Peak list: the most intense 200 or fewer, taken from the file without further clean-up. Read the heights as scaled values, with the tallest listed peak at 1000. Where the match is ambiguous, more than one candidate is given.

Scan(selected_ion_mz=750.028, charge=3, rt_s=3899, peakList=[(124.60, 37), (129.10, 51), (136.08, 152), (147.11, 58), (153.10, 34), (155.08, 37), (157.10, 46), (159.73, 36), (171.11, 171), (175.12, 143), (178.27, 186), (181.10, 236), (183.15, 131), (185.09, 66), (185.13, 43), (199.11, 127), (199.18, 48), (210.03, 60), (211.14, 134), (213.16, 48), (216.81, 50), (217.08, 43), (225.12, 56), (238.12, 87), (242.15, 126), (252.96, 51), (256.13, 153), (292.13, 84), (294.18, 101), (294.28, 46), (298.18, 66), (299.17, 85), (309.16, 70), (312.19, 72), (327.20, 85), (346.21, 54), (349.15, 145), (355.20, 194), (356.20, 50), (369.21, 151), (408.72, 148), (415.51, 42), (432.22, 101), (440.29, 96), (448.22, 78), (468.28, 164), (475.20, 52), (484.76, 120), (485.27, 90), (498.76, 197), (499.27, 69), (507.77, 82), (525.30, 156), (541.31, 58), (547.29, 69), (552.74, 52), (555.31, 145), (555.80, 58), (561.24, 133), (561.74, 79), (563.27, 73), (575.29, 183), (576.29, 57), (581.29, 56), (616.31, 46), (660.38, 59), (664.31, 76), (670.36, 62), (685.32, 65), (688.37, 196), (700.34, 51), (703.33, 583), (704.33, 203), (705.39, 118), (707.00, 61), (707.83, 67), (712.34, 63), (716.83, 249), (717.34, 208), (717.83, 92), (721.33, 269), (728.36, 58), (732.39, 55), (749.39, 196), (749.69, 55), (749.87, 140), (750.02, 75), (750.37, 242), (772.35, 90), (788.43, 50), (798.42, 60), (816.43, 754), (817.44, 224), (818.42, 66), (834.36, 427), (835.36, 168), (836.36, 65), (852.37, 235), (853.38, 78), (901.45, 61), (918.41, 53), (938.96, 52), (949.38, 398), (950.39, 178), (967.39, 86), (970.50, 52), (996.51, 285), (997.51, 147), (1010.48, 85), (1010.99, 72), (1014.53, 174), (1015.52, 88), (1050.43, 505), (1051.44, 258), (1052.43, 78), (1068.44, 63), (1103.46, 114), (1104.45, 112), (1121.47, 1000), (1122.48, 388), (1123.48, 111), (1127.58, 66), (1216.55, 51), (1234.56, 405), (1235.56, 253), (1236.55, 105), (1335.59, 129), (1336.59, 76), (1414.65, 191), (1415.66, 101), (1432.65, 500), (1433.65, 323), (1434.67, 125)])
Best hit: unidentified
Measured neutral mass: 2247.062 Da

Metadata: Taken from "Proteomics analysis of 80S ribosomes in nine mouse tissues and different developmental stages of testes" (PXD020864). organism=Mus musculus. Recorded for this sample: material: kidney; time: adult; extract: 80S ribosome (monosome) proteins. Digested with trypsin. Acquisition details: instrument Orbitrap Fusion Lumos, fragmentation HCD.